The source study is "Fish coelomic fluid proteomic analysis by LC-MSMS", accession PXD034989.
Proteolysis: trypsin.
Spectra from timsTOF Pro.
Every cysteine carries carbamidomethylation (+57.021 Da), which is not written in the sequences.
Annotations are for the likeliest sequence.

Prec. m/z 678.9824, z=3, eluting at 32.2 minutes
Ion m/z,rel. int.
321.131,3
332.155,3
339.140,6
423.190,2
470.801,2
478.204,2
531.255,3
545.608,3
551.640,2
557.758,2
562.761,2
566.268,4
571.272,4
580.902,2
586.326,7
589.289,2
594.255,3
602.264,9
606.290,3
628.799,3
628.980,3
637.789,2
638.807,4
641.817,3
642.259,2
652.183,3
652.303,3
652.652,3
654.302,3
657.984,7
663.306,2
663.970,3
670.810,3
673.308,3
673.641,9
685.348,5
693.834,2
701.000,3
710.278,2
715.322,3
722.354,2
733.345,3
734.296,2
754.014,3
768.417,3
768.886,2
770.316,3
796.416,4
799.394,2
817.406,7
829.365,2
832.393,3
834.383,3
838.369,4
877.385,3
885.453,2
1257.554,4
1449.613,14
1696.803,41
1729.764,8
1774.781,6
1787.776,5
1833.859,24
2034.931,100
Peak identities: y5 at 586.326; y6 at 733.345; y10²⁺ at 571.272; y15 at 1696.803; y15³⁺ at 566.268; y16 at 1833.859; b3 at 339.140; b11²⁺ at 602.264; b13 at 1449.613; b15²⁺ at 838.369; b16 at 1774.781; y10-NH3²⁺ at 562.761; b3-H2O at 321.131; b6-NH3²⁺ at 332.155; b8-NH3 at 877.385; b15-H2O²⁺ at 829.365; parent-NH3³⁺ at 673.308; parent at 2034.931
Interpretation: SNHPIMVDGHDVM(+15.99)PEVNK, 0.90
Modified residues: oxidation on M13
Molecular formula: C85H135N25O29S2
Monoisotopic mass: 2033.9299 Da
Mass error: -2.2 ppm
Matched intensity: 62%
Bond coverage: 8 of 17
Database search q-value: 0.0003
Measured neutral mass: 2033.925 Da
Order not shown by the fragments: S1-N2, P4-D8, G9-D11, P14-E15, N17-K18